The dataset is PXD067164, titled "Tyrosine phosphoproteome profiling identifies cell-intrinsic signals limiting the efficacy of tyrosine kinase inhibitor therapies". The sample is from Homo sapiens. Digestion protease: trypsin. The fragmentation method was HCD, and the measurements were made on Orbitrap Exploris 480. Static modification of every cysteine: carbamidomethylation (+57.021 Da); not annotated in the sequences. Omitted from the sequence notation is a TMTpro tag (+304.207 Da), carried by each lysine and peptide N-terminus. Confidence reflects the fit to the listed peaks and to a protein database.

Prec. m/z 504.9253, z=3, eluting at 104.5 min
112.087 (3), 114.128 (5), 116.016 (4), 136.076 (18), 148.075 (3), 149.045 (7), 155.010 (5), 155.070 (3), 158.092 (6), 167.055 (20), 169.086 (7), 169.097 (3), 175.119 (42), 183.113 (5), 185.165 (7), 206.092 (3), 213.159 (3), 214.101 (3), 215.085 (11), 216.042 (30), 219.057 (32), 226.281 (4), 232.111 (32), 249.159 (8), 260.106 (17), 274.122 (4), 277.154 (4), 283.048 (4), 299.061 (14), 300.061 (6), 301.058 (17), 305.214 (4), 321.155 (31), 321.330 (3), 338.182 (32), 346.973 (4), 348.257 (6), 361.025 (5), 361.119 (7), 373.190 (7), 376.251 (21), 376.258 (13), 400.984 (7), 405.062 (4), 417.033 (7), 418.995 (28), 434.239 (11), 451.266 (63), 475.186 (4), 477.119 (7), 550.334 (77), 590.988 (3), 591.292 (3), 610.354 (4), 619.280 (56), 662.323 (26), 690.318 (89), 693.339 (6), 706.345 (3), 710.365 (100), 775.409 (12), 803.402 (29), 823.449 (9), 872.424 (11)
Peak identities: y1 175.119; y2 338.182; y3 451.266; y4 550.334; y5 710.365; y6 823.449; b1 376.251; b2 619.280; b3 690.318; b4 803.402; y1-NH3 158.092; y2-NH3 321.155; y3-NH3 434.239; y5-NH3 693.339; a1 348.257; a2 591.292; a3 662.323; a4 775.409; int VL-CO 185.165; int VL 213.159; int CV-CO 232.111; int LY-CO 249.159; int CV 260.106; int LC 274.122; int LY 277.154; int LCV 373.190; R-NH3 immonium 112.087; Y immonium 136.076; Y(ph) immonium 216.042; tag ion 305.214
First choice: AY(ph)ALCVLYR
Est. probability: 99%
Not ruled out: none
Modified residues: phosphorylation on Y2 | Theoretical neutral mass: 1511.7532 Da | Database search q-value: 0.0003 | Protein: Phosphatidylinositol 3,4,5-trisphosphate 5-phosphatase 1 (INPP5D, Q92835) | Neutral mass: 1511.754 Da | Order taken from the database: none